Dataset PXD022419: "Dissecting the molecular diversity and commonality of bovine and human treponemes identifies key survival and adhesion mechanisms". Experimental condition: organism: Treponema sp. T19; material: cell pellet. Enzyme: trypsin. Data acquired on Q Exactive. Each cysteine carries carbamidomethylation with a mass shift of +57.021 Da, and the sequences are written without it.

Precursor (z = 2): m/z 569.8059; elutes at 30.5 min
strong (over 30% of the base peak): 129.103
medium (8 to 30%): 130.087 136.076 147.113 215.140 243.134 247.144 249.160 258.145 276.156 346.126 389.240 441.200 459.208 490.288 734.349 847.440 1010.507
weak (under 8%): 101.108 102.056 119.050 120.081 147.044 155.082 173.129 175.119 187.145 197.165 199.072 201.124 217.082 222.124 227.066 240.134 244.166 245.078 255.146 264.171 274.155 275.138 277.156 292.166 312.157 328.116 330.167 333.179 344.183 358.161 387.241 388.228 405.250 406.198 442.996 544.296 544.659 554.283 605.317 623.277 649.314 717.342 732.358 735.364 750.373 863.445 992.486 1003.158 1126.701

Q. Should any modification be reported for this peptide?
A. The answer is no.

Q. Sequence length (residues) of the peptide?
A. It contains 9 residues.

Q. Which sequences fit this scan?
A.
1. KYLEDTLEK | firm

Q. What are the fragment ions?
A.
- y1-H2O, 129.103
- Imm-Y, 136.076
- y2-H2O, 258.145
- y7, 847.440
- y1, 147.113
- y1-NH3, 130.087
- y8, 1010.507
- y2, 276.156
- YL-CO internal, 249.160
- LEDT internal, 459.208
- y4, 490.288
- EDT internal, 346.126
- LE internal, 243.134
- TL internal, 215.140
- y6, 734.349
- y3, 389.240
- y5, 605.317
- EDT-H2O internal, 328.116
- Imm-E, 102.056
- YL internal, 277.156
- DTL-H2O internal, 312.157
- LED internal, 358.161
- a1, 101.108
- b6, 750.373
- b2-H2O, 274.155
- b2, 292.166
- TL-CO internal, 187.145
- b2-NH3, 275.138
- DT internal, 217.082
- b6-H2O, 732.358
- b3, 405.250
- YLE internal, 406.198
- a2, 264.171
- b3-H2O, 387.241
- DTL internal, 330.167
- b5, 649.314
- b8, 992.486
- b7, 863.445
- TLE internal, 344.183
- DT-H2O internal, 199.072
- ED internal, 245.078
- ED-H2O internal, 227.066
- b3-NH3, 388.228